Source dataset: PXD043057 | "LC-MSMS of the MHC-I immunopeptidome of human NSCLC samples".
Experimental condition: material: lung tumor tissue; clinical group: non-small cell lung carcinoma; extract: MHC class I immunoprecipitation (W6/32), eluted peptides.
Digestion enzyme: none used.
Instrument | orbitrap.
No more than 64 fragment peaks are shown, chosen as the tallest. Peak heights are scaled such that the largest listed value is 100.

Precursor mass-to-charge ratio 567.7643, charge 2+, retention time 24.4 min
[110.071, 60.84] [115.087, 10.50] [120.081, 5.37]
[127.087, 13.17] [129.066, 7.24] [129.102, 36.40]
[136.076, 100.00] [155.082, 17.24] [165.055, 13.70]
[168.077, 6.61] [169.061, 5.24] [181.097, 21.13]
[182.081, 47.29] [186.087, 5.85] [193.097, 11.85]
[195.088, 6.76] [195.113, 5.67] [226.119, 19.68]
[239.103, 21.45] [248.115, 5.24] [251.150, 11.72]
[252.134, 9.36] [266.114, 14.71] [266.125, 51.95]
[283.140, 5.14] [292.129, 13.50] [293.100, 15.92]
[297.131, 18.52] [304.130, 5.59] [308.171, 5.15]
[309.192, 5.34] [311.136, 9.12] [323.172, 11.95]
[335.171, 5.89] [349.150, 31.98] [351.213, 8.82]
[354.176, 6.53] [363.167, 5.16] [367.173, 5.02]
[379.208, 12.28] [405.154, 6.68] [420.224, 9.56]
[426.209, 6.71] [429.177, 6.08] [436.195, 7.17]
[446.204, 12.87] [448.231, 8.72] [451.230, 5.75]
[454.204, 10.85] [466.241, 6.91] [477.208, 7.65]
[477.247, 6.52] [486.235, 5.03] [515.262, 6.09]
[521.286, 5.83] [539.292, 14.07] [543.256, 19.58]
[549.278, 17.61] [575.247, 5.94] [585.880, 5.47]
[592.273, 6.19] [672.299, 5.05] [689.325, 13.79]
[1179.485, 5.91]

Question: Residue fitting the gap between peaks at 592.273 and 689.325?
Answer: Observed 97.052, residue mass 97.053, matched to proline (P).

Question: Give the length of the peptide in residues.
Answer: Residues: 10.

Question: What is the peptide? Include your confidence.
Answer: YQGPPPQQGY
Confidence: confident

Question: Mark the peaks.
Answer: 136.076 -> imm. Y, 182.081 -> y1, 349.150 -> b3, 239.103 -> y2, 543.256 -> b5, 689.325 -> y6, 292.129 -> b2, 446.204 -> b4, 323.172 -> int. PPQ, 420.224 -> int. PPPQ, 252.134 -> int. GPP, 477.208 -> y4-H2O, 354.176 -> int. PQQ, 592.273 -> y5, 515.262 -> a5, 429.177 -> b4-NH3, 575.247 -> y5-NH3, 451.230 -> int. PPQQ, 283.140 -> int. QGP, 672.299 -> y6-NH3

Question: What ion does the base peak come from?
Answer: The peak at m/z 136.076 comes from imm. Y, that is, the immonium ion of tyrosine.